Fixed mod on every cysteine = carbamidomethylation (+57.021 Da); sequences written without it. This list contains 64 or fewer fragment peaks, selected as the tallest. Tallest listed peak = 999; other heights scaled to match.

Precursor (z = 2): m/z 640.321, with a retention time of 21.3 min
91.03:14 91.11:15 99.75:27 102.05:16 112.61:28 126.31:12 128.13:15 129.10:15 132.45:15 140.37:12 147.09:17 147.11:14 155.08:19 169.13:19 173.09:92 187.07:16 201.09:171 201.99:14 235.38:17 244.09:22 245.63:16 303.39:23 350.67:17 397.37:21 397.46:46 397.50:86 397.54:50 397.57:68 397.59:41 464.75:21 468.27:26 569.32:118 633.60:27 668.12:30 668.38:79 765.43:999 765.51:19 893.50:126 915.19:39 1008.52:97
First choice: AEADQPVTGHVR - 0.99
Calculated monoisotopic mass: 1278.6317 Da | Intensity explained: 70% | Bonds covered: 7 of 11 | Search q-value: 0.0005 | Protein match: Coatomer subunit beta (A0A3Q0KKR9) | Residues: 974-985 | Protein's organism: Schistosoma mansoni | Measured neutral mass: 1278.627 Da | Order taken from the database: A1-E2, G9-R12
Explained peaks:
ion	m/z
imm(E)	102.05
a2	173.09
internal AD	187.07
b2	201.09
internal DQ	244.09
y4	468.27
y5	569.32
y6	668.38
y7	765.43
y8	893.50
y9	1008.52

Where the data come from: The sample was prepared from Schistosoma mansoni. Conditions of this sample: material: esophageal fragment of adult worm; time: adult, 45 days after mouse infection. For digestion, trypsin was used. Recorded on Q Exactive HF.